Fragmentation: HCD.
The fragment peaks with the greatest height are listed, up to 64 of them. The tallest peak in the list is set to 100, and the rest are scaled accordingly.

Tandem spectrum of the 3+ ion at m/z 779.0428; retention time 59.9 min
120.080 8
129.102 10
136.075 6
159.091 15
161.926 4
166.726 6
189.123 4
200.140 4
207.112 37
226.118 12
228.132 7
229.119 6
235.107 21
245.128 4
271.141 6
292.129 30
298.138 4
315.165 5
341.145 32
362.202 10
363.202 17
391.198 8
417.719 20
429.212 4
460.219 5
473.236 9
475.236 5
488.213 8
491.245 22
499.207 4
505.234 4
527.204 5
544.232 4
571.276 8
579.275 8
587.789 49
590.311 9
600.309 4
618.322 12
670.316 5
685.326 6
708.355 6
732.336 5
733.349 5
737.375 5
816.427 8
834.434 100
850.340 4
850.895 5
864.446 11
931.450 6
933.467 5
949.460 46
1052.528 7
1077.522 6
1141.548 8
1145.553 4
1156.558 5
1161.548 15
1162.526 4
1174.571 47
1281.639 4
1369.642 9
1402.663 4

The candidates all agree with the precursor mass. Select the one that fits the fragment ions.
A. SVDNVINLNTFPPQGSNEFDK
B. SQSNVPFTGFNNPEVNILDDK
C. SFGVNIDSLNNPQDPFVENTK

Answer: C
Matched b and y ions: 0 for A, 0 for B and 20 for C.

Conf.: confident, 99%
Ion assignments: 120.080 -> imm F | 129.102 -> y1-H2O | 200.140 -> internal NI-CO | 207.112 -> a2 | 226.118 -> internal PQ | 228.132 -> internal NI | 229.119 -> internal ID | 235.107 -> b2 | 245.128 -> internal PF | 271.141 -> internal GVN | 292.129 -> b3 | 315.165 -> internal SLN | 341.145 -> internal PQD | 362.202 -> y3 | 363.202 -> a4 | 391.198 -> b4 | 417.719 -> y7++ | 473.236 -> y4-H2O | 475.236 -> y8++ | 488.213 -> b5-NH3 | 491.245 -> y4 | 505.234 -> b5 | 579.275 -> y10-NH3++ | 587.789 -> y10++ | 590.311 -> y5 | 600.309 -> b6-H2O | 618.322 -> b6 | 733.349 -> b7 | 737.375 -> y6 | 816.427 -> y7-H2O | 834.434 -> y7 | 850.895 -> y15-NH3++ | 931.450 -> y8-H2O | 933.467 -> b9 | 949.460 -> y8 | 1077.522 -> y9 | 1156.558 -> y10-H2O | 1161.548 -> b11 | 1174.571 -> y10 | 1369.642 -> b13-NH3 | 1402.663 -> y12